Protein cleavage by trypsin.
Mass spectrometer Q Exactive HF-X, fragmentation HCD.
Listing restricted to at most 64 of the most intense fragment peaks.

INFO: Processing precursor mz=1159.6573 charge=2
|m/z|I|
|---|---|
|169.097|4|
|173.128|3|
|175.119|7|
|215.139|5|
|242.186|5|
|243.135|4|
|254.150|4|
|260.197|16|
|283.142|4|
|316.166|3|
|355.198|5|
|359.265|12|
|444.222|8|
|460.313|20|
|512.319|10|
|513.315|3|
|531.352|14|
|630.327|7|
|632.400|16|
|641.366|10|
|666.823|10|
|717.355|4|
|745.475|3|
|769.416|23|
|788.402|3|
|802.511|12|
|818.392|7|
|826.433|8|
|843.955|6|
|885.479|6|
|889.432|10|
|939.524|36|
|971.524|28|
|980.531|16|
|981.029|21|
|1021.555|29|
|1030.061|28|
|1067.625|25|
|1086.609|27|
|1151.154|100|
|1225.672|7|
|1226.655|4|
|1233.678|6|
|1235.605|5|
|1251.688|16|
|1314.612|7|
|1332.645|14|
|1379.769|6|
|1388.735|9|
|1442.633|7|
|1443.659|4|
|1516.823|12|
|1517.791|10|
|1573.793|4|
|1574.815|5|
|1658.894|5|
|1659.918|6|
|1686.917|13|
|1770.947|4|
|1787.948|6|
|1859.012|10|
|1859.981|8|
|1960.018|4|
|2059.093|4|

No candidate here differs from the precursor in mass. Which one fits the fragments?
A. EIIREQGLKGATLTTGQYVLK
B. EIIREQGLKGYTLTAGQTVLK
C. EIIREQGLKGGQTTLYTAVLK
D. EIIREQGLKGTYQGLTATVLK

Candidate D. b and y ions matched: 16 for A, 19 for B, 18 for C and 28 for D.

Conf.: secure
Assignments:
- a2, 215.139
- y2-H2O, 242.186
- b2, 243.135
- y2, 260.197
- y3, 359.265
- y4, 460.313
- b4, 512.319
- y5, 531.352
- y6, 632.400
- b5, 641.366
- y7, 745.475
- b6, 769.416
- y8, 802.511
- b7, 826.433
- b15++, 843.955
- b16-H2O++, 885.479
- b8, 939.524
- b18-H2O++, 971.524
- b18++, 980.531
- b18++ iso1, 981.029
- b19-NH3++, 1021.555
- b19++, 1030.061
- b9, 1067.625
- b20++, 1086.609
- prec-NH3++, 1151.154
- b11, 1225.672
- y12-H2O, 1233.678
- y12, 1251.688
- y13, 1379.769
- b12, 1388.735
- b13, 1516.823
- y16-H2O, 1659.918
- b15, 1686.917
- b16-NH3, 1770.947
- b16, 1787.948
- b17, 1859.012
- b18, 1960.018
- b19, 2059.093